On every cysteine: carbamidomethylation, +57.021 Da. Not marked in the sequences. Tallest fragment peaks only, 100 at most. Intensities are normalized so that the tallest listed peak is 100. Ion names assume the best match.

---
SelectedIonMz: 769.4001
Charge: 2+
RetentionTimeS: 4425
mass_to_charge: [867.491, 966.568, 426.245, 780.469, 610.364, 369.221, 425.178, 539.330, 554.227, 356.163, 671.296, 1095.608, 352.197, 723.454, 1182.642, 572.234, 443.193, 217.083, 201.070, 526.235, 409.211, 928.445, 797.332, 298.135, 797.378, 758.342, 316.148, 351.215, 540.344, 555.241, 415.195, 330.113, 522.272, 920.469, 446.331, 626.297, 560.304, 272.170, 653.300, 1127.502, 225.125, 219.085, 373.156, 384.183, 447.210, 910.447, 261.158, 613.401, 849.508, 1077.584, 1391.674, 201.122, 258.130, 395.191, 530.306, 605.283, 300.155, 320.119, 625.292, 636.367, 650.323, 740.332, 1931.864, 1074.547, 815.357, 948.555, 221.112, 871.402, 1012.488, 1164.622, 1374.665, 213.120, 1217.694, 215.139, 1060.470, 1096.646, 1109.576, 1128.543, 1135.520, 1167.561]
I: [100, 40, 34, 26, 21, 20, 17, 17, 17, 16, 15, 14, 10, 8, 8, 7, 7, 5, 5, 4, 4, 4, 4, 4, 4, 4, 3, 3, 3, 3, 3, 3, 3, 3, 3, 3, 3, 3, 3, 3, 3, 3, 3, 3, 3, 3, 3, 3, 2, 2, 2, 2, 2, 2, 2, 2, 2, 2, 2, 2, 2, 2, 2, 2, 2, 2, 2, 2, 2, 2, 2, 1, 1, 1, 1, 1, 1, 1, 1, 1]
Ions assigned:
| m/z | ion |
|---|---|
| 272.170 | y2 +PR |
| 369.221 | y3 +P |
| 426.245 | y4 +G |
| 539.330 | y5 +L |
| 610.364 | y6 +A |
| 723.454 | y7 +L |
| 780.469 | y8 +G |
| 867.491 | y9 +S |
| 966.568 | y10 +V |
| 1095.608 | y11 +E |
| 1182.642 | y12 +S |
| 225.125 | b2 +[Gln->pyro-Glu]-QL |
| 356.163 | b3 +M |
| 443.193 | b4 +S |
| 572.234 | b5 +E |
| 671.296 | b6 +V |
| 758.342 | b7 +S |
| 815.357 | b8 +G |
| 928.445 | b9 +L |
| 351.215 | y3-H2O |
| 352.197 | y3-NH3 |
| 409.211 | y4-NH3 |
| 948.555 | y10-H2O |
| 1077.584 | y11-H2O |
| 1164.622 | y12-H2O |
| 425.178 | b4-H2O |
| 554.227 | b5-H2O |
| 653.300 | b6-H2O |
| 740.332 | b7-H2O |
| 910.447 | b9-H2O |
| 316.148 | int(SEV) |
Rank 1: [Gln->pyro-Glu]-QLMSEVSGLALGPPR
Probability correct: 90%
PTMs: cyclisation to pyroglutamate on the N-terminus
Theoretical neutral mass: 1536.7970 Da
Matched intensity: 78%
Backbone bonds with an ion: 12 of 14
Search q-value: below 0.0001
Order taken from the database: Q1-L2, P14-R15

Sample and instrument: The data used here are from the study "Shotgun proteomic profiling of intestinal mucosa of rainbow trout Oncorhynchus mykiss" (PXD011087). The sample analysed here came from Oncorhynchus mykiss. Sample details: material: posterior intestinal mucosa; treatment: Yersinia ruckeri biotype 2 (A7959-11) bath exposure; time: 3 days post exposure; extract: FASP tryptic digest. Proteins were cut into peptides with trypsin. MS/MS acquired on TripleTOF 5600.